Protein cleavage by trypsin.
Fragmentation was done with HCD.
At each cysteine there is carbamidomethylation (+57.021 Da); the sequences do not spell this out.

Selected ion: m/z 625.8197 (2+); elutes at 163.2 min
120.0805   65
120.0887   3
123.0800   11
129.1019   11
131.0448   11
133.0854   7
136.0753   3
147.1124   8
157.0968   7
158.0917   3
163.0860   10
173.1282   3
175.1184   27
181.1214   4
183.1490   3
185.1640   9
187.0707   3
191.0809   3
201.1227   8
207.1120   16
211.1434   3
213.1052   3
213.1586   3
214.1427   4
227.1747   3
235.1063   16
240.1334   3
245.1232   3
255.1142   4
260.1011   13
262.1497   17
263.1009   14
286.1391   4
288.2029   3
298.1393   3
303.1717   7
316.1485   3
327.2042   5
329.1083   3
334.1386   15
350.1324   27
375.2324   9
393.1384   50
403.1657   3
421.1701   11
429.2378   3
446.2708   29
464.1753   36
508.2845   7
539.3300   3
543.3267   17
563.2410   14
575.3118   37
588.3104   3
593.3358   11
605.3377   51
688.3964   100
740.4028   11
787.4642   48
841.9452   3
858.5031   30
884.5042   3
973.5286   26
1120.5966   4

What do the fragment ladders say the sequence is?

The 2+ precursor ion, m/z 625.8197, has neutral mass 1249.625 Da.

The y series goes from the C-terminus, and its starting value is water plus a proton (19.018):
y1 175.1184: +156.1006 = R
y2 262.1497: +87.0313 = S
y3 375.2324: +113.0827 = L/I
y4 446.2708: +71.0384 = A
y5 575.3118: +129.0410 = E
y6 688.3964: +113.0846 = L/I
y7 787.4642: +99.0678 = V
y8 858.5031: +71.0389 = A
y9 973.5286: +115.0255 = D
y10 1120.5966: +147.0680 = F
Last y -> MH+ (whole peptide): 130.04 = S with the terminal +43.01

b series from the N-terminal end, starting value H+ (1.007):
b1 131.0448: +130.0375 = S with the terminal +43.01
b3 393.1384: +262.0936 = perhaps D + F, or M + M (order unknown)
b4 464.1753: +71.0369 = A
b5 563.2410: +99.0657 = V

The matched peptide reads (+43.01)-SFDAVLEALSR and has a calculated mass of 1249.630 Da. Caveat: nothing in these steps tells L from I.

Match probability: 99%
Peak annotations:
mz,ion
688.3964,y6
120.0805,Imm-F
393.1384,b3
787.4642,y7
575.3118,y5
464.1753,b4
858.5031,y8
446.2708,y4
175.1184,y1
973.5286,y9
262.1497,y2
235.1063,int(FD-CO)
334.1386,int(FDA)
563.2410,b5
263.1009,int(FD)
260.1011,b2-H2O
131.0448,b1
375.2324,y3
185.1640,int(VL-CO)
201.1227,int(LS)
286.1391,int(DAV)
1120.5966,y10
213.1586,int(VL)
158.0917,y1-NH3
187.0707,int(DA)
245.1232,y2-NH3
173.1282,int(LS-CO)